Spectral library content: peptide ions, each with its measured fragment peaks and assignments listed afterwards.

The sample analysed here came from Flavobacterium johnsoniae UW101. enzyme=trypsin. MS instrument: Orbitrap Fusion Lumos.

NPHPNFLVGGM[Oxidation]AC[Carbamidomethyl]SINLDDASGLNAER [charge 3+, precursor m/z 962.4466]
(173.127 0.27) <internal-SI-CO>
(175.118 0.43) <y1+>
(178.220 0.18)
(200.138 0.15) <internal-IN-CO>
(201.122 0.14) <internal-SI>
(212.102 0.13) <b2+>
(215.137 0.15)
(226.117 0.12)
(228.133 0.18) <internal-IN>
(235.118 0.18) <internal-PH>
(315.110 0.11)
(331.149 0.20) <b3-H2O+>
(349.159 0.17) <b3+>
(359.170 0.13) <internal-PNF>
(472.214 0.11) <y4-NH3+>
(489.240 0.16) <y4+>
(650.324 0.13)
(659.343 0.37) <y6+>
(708.383 0.15)
(746.375 0.46) <y7+>
(817.412 1.00) <y8+>
(820.403 0.25) <b7+>
(822.418 0.17)
(919.476 0.30) <b8+>
(932.438 0.66) <y9+>
(954.464 0.16)
(1025.498 0.13)
(1033.513 0.58) <b10+>
(1047.464 0.99) <y10+>
(1121.562 0.12)
(1160.543 0.41) <y11+>
(1164.556 0.17)
(1194.493 0.11)
(1235.598 0.12)
(1236.594 0.20)
(1257.573 0.22) <y12-NH3+>
(1258.561 0.20)
(1274.586 0.67) <y12+>
(1388.676 0.14)
(1474.700 0.23) <y14+>
Certainty: 0.99

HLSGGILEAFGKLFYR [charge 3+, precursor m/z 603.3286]
(147.112 0.18)
(175.118 0.32) <y1+>
(186.123 0.24) <internal-GK>
(202.081 0.11) <internal-SGG>
(223.154 0.75) <a2+>
(226.451 0.10)
(228.592 0.10)
(243.133 0.26) <internal-LE>
(251.149 0.63) <b2+>
(283.061 0.11)
(283.143 0.36) <internal-FY-CO>
(287.170 0.25)
(294.180 0.62)
(311.138 0.27) <internal-FY>
(315.164 0.18) <internal-LSGG>
(338.180 0.17) <b3+>
(410.240 0.12)
(452.224 0.21) <b5+>
(465.762 0.27) <y7++>
(485.248 0.20) <y3+>
(490.193 0.13)
(491.209 0.15)
(537.312 0.17) <a6+>
(553.262 0.10)
(565.305 0.60) <b6+>
(575.281 0.16)
(598.331 0.65) <y4+>
(637.805 0.12)
(678.216 0.12)
(678.389 0.42) <b7+>
(726.424 0.26) <y5+>
(779.419 0.18) <y14++>
(783.447 1.00) <y6+>
(807.430 0.33) <b8+>
(836.463 0.14)
(878.471 0.21) <b9+>
(930.514 0.66) <y7+>
(1001.550 0.65) <y8+>
(1130.592 0.45) <y9+>
(1243.682 0.28) <y10+>
Certainty: 0.99